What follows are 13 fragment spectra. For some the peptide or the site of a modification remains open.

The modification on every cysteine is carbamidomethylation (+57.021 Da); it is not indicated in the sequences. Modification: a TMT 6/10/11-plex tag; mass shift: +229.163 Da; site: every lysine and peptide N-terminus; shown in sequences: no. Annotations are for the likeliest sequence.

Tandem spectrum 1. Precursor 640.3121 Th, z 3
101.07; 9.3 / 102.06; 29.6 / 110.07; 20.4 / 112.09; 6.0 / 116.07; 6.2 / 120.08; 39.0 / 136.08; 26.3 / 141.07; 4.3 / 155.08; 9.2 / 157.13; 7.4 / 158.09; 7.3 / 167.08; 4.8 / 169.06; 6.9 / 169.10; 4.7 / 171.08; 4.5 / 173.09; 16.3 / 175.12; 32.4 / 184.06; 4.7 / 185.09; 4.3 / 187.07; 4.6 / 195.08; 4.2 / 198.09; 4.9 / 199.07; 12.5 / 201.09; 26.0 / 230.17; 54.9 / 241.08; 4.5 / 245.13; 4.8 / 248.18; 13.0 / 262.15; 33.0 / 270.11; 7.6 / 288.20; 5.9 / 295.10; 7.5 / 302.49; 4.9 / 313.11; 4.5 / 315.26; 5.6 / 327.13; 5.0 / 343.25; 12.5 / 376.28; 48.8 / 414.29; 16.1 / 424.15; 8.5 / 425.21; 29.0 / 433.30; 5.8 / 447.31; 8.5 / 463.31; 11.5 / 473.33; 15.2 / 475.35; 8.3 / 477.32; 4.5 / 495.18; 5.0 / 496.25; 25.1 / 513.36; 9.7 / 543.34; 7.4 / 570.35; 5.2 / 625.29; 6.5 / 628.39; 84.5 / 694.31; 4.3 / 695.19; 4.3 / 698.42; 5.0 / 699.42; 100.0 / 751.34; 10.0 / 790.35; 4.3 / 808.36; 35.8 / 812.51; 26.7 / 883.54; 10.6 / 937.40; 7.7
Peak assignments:
* 102.06 = E immonium
* 112.09 = R-NH3 immonium
* 136.08 = Y immonium
* 158.09 = y1-NH3
* 173.09 = int. AE-CO
* 175.12 = y1
* 187.07 = int. DA
* 201.09 = int. AE
* 230.17 = cleaved tag
* 245.13 = y2-NH3
* 262.15 = y2
* 315.26 = a1
* 343.25 = b1
* 414.29 = b2
* 425.21 = y3
* 496.25 = y4
* 513.36 = b3
* 625.29 = y5
* 628.39 = b4
* 694.31 = y6-H3PO4
* 699.42 = b5
* 751.34 = y7-H3PO4
* 808.36 = y8-H3PO4
* 812.51 = b6
* 883.54 = b7
* 937.40 = y9-H3PO4
Proposed peptide: LAVDALAEGGS[Phospho]EAYSR at M+1
Assignment confidence: 99%
Matched intensity: 65%
Cleavages seen: 12 of 15
Taxon: Homo sapiens

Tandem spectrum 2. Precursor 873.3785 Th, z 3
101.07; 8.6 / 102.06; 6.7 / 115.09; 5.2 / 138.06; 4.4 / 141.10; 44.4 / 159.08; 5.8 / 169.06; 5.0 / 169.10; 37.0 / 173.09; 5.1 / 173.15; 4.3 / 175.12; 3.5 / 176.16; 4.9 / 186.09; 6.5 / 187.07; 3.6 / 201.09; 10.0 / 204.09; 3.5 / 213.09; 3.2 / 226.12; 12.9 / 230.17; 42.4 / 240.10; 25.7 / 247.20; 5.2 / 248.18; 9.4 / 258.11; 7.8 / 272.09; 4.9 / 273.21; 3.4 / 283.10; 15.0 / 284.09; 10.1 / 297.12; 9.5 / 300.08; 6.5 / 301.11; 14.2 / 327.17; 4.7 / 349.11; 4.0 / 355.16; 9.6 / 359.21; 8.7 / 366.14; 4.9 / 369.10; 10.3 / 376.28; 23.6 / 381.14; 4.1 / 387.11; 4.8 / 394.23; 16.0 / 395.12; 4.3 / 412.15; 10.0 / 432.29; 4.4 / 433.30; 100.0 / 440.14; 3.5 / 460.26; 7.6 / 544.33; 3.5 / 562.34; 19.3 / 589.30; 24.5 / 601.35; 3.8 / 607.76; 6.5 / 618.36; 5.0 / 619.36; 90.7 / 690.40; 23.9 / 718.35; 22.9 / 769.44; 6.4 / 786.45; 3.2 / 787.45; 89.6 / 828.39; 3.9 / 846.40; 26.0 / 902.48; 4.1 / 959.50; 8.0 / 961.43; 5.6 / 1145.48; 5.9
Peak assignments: none made
Proposed peptide: unidentified

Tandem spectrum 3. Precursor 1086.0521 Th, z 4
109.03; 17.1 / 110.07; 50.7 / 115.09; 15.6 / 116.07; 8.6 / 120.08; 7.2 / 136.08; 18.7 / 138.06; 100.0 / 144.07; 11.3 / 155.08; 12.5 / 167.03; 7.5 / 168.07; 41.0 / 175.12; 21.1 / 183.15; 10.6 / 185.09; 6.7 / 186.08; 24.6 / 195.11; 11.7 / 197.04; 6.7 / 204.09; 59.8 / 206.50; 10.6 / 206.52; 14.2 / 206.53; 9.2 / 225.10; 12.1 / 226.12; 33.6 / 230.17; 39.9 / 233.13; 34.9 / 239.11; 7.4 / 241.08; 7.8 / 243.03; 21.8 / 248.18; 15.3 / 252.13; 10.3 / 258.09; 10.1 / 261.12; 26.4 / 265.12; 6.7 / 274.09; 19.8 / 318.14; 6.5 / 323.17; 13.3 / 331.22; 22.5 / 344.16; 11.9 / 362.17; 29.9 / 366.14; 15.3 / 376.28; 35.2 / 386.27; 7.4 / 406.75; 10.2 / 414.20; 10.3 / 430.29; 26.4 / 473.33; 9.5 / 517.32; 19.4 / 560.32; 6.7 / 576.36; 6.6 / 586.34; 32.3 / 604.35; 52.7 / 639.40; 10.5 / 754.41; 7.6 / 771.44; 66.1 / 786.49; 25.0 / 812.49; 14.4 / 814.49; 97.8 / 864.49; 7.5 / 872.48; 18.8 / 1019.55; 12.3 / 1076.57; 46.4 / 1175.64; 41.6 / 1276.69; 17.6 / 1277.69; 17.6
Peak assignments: none made
Proposed peptide: not identified

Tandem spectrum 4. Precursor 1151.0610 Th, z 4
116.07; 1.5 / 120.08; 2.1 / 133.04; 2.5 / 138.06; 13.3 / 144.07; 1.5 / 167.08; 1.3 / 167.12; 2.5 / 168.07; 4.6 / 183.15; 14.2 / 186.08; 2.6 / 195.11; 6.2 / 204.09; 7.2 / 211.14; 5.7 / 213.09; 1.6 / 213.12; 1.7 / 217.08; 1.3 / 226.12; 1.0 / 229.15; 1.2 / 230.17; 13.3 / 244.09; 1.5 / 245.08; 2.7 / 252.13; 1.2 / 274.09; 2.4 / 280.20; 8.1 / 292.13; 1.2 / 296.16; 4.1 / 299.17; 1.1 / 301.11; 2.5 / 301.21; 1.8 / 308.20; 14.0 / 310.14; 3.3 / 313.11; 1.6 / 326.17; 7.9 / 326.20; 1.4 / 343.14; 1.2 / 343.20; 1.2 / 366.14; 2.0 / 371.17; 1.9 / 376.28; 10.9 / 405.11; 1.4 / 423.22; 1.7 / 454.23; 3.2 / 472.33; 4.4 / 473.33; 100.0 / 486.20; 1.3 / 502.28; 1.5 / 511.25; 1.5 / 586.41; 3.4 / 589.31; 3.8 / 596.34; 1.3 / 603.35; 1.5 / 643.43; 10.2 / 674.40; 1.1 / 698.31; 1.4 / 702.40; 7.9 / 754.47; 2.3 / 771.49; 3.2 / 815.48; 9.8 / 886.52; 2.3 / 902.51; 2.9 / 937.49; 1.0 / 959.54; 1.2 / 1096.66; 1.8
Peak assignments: none made
Proposed peptide: unassigned

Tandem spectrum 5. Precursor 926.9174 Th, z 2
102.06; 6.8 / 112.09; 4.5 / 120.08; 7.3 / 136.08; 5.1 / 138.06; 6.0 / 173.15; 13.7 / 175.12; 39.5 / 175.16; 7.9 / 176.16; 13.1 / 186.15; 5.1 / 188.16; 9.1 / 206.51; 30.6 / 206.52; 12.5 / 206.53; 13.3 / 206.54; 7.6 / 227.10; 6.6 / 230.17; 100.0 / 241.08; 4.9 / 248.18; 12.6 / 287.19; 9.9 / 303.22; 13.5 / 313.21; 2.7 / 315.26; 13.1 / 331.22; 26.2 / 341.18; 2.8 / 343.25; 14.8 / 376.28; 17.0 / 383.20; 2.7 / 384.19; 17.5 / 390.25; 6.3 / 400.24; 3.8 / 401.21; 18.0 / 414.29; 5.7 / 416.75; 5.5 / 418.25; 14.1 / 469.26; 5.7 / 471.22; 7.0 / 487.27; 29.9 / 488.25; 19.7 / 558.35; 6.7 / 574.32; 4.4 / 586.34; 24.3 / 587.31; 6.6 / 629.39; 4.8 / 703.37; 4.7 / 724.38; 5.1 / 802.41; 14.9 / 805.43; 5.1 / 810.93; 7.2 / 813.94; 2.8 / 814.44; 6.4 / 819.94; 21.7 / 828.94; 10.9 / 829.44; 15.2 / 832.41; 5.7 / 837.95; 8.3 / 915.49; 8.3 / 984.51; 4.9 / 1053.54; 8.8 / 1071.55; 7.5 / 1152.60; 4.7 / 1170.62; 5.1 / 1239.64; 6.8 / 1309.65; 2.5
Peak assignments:
* 102.06 = E immonium
* 112.09 = R-NH3 immonium
* 175.12 = y1
* 230.17 = cleaved tag
* 303.22 = a1
* 331.22 = b1
* 383.20 = y3-H2O
* 384.19 = y3-NH3
* 390.25 = a2
* 400.24 = b2-H2O
* 401.21 = y3
* 418.25 = b2
* 471.22 = y4-NH3
* 487.27 = b3-H3PO4
* 488.25 = y4
* 586.34 = b4-H3PO4
* 587.31 = y5
* 802.41 = y7
* 915.49 = y8
* 984.51 = y9-H3PO4
* 1071.55 = y10-H3PO4
* 1170.62 = y11-H3PO4
Proposed peptide: TSS[Phospho]VSS[Phospho]ISQVSPER
Assignment confidence: 80%
Other candidates: TSS[Phospho]VS[Phospho]SISQVSPER, 10%
The site of the modification is ambiguous.
Taxon: Homo sapiens

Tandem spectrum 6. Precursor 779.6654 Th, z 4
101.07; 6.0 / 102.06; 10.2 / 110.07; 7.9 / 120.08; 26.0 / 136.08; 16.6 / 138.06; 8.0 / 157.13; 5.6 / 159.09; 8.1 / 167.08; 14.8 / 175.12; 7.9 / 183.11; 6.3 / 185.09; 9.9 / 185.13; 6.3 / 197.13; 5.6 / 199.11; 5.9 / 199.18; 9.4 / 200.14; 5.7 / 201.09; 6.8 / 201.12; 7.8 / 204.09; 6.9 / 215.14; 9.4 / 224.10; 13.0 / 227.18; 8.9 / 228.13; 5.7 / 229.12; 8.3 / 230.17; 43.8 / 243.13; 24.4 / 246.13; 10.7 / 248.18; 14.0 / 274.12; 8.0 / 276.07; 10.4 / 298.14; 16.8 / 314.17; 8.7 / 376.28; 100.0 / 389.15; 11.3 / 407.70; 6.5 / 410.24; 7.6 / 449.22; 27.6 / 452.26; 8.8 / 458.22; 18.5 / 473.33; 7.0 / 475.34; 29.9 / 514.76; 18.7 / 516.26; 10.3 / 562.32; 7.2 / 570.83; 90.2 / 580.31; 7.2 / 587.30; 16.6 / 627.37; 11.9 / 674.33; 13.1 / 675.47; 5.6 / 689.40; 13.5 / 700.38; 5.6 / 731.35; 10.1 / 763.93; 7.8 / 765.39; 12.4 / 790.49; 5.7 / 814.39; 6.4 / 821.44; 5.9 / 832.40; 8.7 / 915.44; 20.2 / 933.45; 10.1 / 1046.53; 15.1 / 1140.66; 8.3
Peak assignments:
* 102.06 = E immonium
* 230.17 = cleaved tag
* 314.17 = int. LEA
* 376.28 = y1
* 389.15 = int. LDC
* 452.26 = int. PPTR
* 516.26 = b3
* 562.32 = y8-NH3 2+
* 570.83 = y8 2+
* 587.30 = b4
* 627.37 = y9 2+
* 674.33 = b5
* 689.40 = y4
* 731.35 = b6
* 763.93 = y11 2+
* 814.39 = b7-H2O
* 821.44 = y12 2+
* 832.40 = b7
* 915.44 = b8-H2O
* 933.45 = b8
* 1046.53 = b9
* 1140.66 = y8
Proposed peptide: DGNASGTTLLEALDCILPPTRPTDK at M+2
Assignment confidence: 90%
Matched intensity: 49%
Cleavages seen: 13 of 24

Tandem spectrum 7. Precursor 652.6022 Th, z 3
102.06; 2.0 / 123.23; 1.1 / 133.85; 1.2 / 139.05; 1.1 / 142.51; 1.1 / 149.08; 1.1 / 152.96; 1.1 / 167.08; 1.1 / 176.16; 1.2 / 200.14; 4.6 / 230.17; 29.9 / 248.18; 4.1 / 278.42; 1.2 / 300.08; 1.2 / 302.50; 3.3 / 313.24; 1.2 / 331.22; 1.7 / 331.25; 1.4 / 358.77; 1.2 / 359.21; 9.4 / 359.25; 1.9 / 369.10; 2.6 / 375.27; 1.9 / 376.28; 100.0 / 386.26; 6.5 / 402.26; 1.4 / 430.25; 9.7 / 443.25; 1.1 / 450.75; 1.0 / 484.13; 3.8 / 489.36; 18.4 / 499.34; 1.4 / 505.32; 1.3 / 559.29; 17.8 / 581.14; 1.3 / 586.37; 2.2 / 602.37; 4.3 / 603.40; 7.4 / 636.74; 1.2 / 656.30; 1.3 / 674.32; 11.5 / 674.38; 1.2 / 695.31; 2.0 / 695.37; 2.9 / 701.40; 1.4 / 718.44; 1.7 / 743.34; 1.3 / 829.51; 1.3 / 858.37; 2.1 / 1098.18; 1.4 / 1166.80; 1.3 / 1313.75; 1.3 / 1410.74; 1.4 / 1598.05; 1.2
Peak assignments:
* 102.06 = E immonium
* 230.17 = cleaved tag
* 331.22 = a1
* 359.21 = b1
* 359.25 = y1-NH3
* 376.28 = y1
* 402.26 = a2
* 430.25 = b2
* 489.36 = y2
* 559.29 = b3
* 586.37 = y3-NH3
* 603.40 = y3
* 656.30 = b4-H2O
* 674.32 = b4
* 701.40 = y4-NH3
* 718.44 = y4
* 743.34 = b5-H3PO4
* 858.37 = b6-H3PO4
Proposed peptide: EAEDS[Phospho]DS[Phospho]DDNIK
Assignment confidence: 99%
Matched intensity: 77%
Cleavages seen: 8 of 11
Taxon: Homo sapiens

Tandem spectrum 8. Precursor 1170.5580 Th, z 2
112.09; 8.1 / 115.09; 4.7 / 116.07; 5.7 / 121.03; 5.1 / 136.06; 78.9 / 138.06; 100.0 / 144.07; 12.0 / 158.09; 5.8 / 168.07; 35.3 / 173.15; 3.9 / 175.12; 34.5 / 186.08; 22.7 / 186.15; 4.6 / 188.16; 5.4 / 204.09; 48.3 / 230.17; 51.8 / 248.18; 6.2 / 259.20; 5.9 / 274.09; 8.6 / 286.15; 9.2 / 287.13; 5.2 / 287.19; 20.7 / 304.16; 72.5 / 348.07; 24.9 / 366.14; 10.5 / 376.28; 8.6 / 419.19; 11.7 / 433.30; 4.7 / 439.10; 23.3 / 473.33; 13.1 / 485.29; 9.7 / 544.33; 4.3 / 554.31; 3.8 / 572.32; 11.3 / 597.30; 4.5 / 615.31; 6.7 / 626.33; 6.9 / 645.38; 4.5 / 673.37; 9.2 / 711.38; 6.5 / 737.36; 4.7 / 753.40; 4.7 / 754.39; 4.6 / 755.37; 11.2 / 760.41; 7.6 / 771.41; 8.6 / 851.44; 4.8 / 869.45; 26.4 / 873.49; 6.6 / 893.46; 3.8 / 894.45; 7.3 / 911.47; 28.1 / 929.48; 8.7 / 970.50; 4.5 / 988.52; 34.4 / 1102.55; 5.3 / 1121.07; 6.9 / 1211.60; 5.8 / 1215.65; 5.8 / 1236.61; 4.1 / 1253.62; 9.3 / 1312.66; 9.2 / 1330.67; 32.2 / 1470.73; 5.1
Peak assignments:
* 112.09 = R-NH3 immonium
* 158.09 = y1-NH3
* 175.12 = y1
* 230.17 = cleaved tag
* 259.20 = a1
* 286.15 = y2-H2O
* 287.13 = y2-NH3
* 287.19 = b1
* 304.16 = y2
* 419.19 = y3
* 485.29 = b3
* 544.33 = a4
* 554.31 = b4-H2O
* 572.32 = b4
* 597.30 = int. PVRDE
* 645.38 = a5
* 673.37 = b5
* 753.40 = y6-H2O
* 754.39 = y6-NH3
* 760.41 = b6
* 771.41 = y6
* 873.49 = b7
* 911.47 = y8-H3PO4
* 970.50 = b8-H2O
* 988.52 = b8
* 1102.55 = b9
* 1121.07 = parent-H3PO4 2+
* 1215.65 = b10
* 1253.62 = y11-H3PO4
* 1312.66 = b11-H2O
* 1330.67 = b11
* 1470.73 = b13-H3PO4
Proposed peptide: GPTSTSIDNIDGT[Phospho]PVRDER at M+1
Assignment confidence: 99%
Matched intensity: 46%
Cleavages seen: 14 of 18
Taxon: Homo sapiens

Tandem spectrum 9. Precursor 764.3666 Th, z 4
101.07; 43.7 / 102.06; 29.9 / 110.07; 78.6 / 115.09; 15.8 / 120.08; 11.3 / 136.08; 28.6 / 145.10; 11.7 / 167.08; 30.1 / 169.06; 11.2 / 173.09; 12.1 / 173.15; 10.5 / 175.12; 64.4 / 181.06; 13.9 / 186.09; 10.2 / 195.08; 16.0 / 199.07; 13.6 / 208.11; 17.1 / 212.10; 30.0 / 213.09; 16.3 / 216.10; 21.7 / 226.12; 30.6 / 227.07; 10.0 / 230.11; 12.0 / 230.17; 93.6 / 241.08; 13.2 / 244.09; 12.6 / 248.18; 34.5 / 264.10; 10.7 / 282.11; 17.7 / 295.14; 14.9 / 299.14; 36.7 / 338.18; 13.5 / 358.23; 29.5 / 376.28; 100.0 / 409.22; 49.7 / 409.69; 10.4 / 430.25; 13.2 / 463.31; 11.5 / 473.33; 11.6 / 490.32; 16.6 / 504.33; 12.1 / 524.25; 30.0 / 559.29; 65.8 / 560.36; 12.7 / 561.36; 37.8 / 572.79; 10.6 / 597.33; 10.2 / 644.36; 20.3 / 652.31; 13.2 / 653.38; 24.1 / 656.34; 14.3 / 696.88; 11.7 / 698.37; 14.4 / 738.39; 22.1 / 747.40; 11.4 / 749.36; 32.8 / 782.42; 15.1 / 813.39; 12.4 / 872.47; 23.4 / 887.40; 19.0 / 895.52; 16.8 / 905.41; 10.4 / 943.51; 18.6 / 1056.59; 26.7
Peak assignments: none made
Proposed peptide: none found

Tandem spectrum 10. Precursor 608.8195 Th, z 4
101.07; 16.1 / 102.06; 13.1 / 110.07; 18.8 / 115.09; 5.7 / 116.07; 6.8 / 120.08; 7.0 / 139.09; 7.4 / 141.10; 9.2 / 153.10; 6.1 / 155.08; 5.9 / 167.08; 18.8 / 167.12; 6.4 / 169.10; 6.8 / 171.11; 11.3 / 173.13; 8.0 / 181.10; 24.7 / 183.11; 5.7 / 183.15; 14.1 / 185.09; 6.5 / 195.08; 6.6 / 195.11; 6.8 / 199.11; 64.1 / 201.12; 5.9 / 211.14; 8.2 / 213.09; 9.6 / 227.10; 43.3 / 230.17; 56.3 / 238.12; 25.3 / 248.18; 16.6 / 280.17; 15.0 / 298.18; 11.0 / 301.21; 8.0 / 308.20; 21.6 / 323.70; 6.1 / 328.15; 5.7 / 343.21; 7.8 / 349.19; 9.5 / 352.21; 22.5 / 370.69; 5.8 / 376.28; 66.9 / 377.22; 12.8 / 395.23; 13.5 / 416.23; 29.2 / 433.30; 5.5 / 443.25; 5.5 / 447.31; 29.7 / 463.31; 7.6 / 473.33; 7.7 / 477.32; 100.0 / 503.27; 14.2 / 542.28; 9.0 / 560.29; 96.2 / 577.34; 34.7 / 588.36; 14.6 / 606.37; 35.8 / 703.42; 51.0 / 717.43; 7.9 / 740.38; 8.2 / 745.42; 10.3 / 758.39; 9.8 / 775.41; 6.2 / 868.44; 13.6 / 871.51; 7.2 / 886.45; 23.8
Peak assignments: none made
Proposed peptide: unidentified

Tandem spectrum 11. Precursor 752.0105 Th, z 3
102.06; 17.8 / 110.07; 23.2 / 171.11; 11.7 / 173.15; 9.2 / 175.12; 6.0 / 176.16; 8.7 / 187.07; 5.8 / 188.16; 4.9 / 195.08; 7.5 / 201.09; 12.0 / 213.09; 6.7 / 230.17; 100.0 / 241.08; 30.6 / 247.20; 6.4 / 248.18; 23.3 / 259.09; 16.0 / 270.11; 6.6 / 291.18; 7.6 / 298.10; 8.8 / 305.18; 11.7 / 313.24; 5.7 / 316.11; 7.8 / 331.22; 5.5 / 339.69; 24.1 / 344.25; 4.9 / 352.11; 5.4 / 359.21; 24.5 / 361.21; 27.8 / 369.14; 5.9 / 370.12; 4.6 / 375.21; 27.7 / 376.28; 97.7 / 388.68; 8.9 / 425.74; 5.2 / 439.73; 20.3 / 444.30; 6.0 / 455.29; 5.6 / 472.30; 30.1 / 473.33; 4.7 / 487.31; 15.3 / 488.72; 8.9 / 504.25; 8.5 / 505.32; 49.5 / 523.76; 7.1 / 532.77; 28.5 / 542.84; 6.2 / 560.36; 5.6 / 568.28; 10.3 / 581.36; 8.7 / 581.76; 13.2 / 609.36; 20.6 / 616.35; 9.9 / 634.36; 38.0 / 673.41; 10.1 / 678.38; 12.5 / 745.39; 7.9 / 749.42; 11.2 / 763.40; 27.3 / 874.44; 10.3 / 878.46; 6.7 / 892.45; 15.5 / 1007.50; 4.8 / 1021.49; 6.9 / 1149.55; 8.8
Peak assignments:
* 102.06 = E immonium
* 110.07 = H immonium
* 187.07 = int. EG
* 201.09 = int. AE
* 230.17 = cleaved tag
* 241.08 = int. EE-H2O
* 259.09 = int. EE
* 298.10 = int. EEG-H2O
* 305.18 = b3 2+
* 316.11 = int. EEG
* 331.22 = a1
* 339.69 = b4-H3PO4 2+
* 359.21 = b1
* 375.21 = b5-H3PO4 2+
* 376.28 = y1
* 388.68 = b4 2+
* 439.73 = b6-H3PO4 2+
* 444.30 = a2
* 472.30 = b2
* 487.31 = y2-H2O
* 488.72 = b6 2+
* 504.25 = b7-H3PO4 2+
* 505.32 = y2
* 532.77 = b8-H3PO4 2+
* 568.28 = b9-H3PO4 2+
* 581.36 = a3
* 581.76 = b8 2+
* 609.36 = b3
* 616.35 = y3-H2O
* 634.36 = y3
* 678.38 = b4-H3PO4
* 745.39 = y4-H2O
* 749.42 = b5-H3PO4
* 763.40 = y4
* 874.44 = y5-H2O
* 878.46 = b6-H3PO4
* 892.45 = y5
* 1007.50 = b7-H3PO4
* 1021.49 = y6
* 1149.55 = y8
Proposed peptide: ELHS[Phospho]AEEGAEEEEEK
Assignment confidence: 99%
Matched intensity: 80%
Cleavages seen: 13 of 14
Taxon: Homo sapiens

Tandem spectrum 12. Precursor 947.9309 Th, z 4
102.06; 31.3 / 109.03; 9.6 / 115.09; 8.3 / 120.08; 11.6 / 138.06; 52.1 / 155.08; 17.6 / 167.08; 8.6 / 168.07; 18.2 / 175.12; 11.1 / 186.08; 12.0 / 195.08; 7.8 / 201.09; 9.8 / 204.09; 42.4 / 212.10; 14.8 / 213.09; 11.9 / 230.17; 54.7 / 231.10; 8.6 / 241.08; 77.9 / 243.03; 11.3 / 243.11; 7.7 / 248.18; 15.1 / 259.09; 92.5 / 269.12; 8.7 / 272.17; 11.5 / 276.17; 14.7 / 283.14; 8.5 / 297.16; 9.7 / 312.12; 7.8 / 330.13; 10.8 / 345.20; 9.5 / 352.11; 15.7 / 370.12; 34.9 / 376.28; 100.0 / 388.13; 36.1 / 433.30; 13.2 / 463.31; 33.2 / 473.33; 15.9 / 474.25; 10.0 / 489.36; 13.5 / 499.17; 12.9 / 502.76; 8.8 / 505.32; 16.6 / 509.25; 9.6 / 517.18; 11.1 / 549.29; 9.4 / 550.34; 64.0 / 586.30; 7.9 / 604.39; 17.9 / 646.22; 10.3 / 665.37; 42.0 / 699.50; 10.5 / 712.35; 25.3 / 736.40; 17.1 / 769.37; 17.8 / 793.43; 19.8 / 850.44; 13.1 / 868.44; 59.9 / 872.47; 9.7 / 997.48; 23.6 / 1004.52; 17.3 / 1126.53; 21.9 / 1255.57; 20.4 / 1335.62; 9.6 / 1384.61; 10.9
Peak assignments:
* 102.06 = E immonium
* 120.08 = F immonium
* 212.10 = int. GPG
* 230.17 = cleaved tag
* 243.11 = int. AGGG
* 269.12 = int. GPGG
* 283.14 = int. PGGA
* 312.12 = int. EEA-H2O
* 330.13 = int. EEA
* 345.20 = b1
* 370.12 = int. EEE-H2O
* 376.28 = y1
* 388.13 = int. EEE
* 463.31 = y2
* 474.25 = y8 2+
* 502.76 = y9 2+
* 517.18 = int. EEEE
* 549.29 = b3
* 550.34 = y3
* 665.37 = y4
* 712.35 = b4
* 736.40 = y5
* 769.37 = b5
* 793.43 = y6
* 850.44 = y7
* 868.44 = b6
* 997.48 = b7
* 1004.52 = y9
* 1126.53 = b8
* 1255.57 = b9
* 1335.62 = y13
* 1384.61 = b10
Proposed peptide: DFGYGVEEEEEEAAAAGGGVGAGAGGGCGPGGADSSK at M+1
Assignment confidence: 99%
Matched intensity: 56%
Cleavages seen: 19 of 36
Taxon: Homo sapiens

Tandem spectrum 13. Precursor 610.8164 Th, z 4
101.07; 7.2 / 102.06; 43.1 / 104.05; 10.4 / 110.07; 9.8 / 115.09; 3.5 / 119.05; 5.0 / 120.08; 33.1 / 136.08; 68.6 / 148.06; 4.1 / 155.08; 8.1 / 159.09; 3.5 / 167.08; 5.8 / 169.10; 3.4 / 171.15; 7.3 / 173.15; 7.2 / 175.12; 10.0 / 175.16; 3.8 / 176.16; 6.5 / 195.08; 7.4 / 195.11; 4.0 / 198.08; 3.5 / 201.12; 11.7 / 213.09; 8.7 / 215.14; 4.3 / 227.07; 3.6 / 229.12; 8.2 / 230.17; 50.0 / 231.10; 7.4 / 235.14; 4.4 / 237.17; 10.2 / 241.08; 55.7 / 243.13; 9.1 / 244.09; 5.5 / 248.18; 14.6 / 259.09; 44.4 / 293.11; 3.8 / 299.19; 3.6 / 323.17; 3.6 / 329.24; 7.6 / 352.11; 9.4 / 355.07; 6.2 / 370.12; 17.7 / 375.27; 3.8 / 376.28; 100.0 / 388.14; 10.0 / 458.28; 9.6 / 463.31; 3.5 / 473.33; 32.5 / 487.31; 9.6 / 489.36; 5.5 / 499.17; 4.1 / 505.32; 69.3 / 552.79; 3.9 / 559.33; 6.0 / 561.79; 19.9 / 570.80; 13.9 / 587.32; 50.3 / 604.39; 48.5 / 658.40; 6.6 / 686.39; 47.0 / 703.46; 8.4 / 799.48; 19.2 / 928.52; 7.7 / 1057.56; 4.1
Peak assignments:
* 102.06 = E immonium
* 136.08 = Y immonium
* 201.12 = int. EV-CO
* 215.14 = int. LE-CO
* 229.12 = int. EV
* 230.17 = cleaved tag
* 231.10 = int. EE-CO
* 241.08 = int. EE-H2O
* 243.13 = int. LE
* 259.09 = int. EE
* 293.11 = int. EY
* 329.24 = b1
* 370.12 = int. EEE-H2O
* 376.28 = y1
* 388.14 = int. EEE
* 458.28 = b2
* 487.31 = y2-H2O
* 505.32 = y2
* 559.33 = a3
* 587.32 = b3
* 604.39 = y3
* 658.40 = a4
* 686.39 = b4
* 703.46 = y4
* 799.48 = b5
* 928.52 = b6
* 1057.56 = b7
Proposed peptide: VEEVLEEEEEEYVVEK at M+1
Assignment confidence: 99%
Matched intensity: 71%
Cleavages seen: 11 of 15
Taxon: Homo sapiens

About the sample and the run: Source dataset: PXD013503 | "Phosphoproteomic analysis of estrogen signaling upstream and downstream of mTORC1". Species: Homo sapiens. The spectra were recorded on Q Exactive.